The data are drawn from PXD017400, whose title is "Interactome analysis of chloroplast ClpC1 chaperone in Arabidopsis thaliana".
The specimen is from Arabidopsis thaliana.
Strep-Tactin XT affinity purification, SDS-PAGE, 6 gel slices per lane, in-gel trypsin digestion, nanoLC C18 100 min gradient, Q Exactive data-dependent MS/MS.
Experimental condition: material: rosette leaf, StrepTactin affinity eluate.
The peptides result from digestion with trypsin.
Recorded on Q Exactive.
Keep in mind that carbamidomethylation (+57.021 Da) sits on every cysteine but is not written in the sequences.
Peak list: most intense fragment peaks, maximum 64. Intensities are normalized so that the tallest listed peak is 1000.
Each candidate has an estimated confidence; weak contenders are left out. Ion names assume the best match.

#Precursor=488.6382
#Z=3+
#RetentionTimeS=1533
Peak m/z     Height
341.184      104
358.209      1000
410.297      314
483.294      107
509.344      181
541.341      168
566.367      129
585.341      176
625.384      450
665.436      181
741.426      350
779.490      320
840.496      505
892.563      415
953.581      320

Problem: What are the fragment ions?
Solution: [(341.184, "y3-NH3"), (358.209, "y3"), (509.344, "internal-PAKIV"), (541.341, "y10^2+"), (566.367, "internal-PAKIVG"), (585.341, "y5"), (625.384, "y12^2+"), (741.426, "y7"), (840.496, "y8"), (953.581, "y9")]

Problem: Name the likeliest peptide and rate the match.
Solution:
1. ITPAKIVGVNIPKN - 0.99

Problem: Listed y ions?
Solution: y3, y5, y7, y8, y9, y10 and y12.

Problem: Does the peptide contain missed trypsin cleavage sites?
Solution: Missed sites: 2, after K5 and K13.

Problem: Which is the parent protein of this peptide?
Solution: Large ribosomal subunit protein uL3c (RPL3A, Q9SKX4), residues 258 to 271 (other genes whose proteins hold it: 1).

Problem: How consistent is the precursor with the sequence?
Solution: m/z calculated: 488.6363. Resulting error: +3.8 ppm.